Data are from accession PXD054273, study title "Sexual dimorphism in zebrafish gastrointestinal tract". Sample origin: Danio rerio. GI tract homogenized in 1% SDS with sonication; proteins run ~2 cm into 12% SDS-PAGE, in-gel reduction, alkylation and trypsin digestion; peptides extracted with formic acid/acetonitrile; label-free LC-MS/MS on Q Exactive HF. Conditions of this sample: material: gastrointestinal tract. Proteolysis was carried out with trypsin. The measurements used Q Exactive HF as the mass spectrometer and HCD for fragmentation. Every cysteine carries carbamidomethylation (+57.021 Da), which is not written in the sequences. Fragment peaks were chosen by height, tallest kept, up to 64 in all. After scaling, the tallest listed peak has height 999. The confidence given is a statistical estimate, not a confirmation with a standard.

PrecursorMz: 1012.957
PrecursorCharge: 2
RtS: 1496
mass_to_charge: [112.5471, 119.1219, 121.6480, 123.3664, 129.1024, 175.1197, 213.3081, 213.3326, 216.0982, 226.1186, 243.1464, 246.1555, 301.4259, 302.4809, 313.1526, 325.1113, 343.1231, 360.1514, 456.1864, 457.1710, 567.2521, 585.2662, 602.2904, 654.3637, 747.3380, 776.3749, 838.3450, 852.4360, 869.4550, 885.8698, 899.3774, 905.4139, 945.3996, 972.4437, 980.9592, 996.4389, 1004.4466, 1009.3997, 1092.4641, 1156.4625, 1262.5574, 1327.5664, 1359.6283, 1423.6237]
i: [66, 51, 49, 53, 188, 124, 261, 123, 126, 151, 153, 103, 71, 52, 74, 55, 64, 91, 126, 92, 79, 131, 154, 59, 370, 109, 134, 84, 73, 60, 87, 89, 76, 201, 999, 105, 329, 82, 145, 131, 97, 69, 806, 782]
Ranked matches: {"NTGSNKPAVFM[+15.9949]DCGFHAR": "99%"}
Formula: C85H129N27O27S2 | Calculated mass: 2023.8993 Da | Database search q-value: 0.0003 | From protein: Carboxypeptidase B (cpb1, F1QJN9) | Position in protein: 160-177 | Precursor neutral mass: 2023.899 Da | Residues the ladder does not order: N1-T2, G3-S4, P7-V9, M11-D12, C13-H16
Ion assignments: 175.1197 y1, 216.0982 b2, 243.1464 int NK, 246.1555 y2, 343.1231 b4-NH3, 360.1514 b4, 456.1864 b5-H2O, 457.1710 b5-NH3, 585.2662 b6-NH3, 602.2904 b6, 747.3380 y6, 776.3749 y13++, 869.4550 b9, 905.4139 y16++, 945.3996 y8-CH4SO, 980.9592 prec-CH4SO++, 1004.4466 prec-NH3++, 1009.3997 y8, 1092.4641 y9-CH4SO, 1156.4625 y9, 1359.6283 y12-CH4SO, 1423.6237 y12